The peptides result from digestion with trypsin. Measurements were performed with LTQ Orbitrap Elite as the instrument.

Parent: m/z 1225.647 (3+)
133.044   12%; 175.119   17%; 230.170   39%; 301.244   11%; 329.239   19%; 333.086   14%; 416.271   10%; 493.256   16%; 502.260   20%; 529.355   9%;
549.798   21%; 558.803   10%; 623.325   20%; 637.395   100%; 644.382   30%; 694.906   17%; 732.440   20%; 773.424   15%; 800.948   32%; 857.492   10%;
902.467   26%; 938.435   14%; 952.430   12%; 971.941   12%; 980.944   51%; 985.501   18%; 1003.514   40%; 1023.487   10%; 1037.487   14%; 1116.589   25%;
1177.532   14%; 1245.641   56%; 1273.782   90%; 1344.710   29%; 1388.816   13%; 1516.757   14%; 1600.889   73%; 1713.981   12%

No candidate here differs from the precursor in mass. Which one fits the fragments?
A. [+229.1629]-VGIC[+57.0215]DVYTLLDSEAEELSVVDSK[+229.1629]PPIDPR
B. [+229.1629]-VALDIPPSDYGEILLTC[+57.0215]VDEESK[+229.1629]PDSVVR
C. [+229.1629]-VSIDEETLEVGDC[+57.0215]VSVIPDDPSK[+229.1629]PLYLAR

Answer: C
In terms of matched b and y ions, the counts are 2 for A, 2 for B and 21 for C.

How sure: 99%
Fragment annotation: 133.044 C(cam) immonium | 175.119 y1 | 230.170 whole tag | 301.244 a1 | 329.239 b1 | 333.086 int. GDC[+57.0215] | 416.271 b2 | 529.355 b3 | 637.395 y9 2+ | 644.382 b4 | 694.906 y10 2+ | 732.440 y6 | 773.424 b5 | 800.948 y12 2+ | 857.492 y13 2+ | 902.467 b6 | 985.501 b7-H2O | 1003.514 b7 | 1116.589 b8 | 1245.641 b9 | 1273.782 y9 | 1344.710 b10 | 1388.816 y10 | 1516.757 b12 | 1600.889 y12 | 1713.981 y13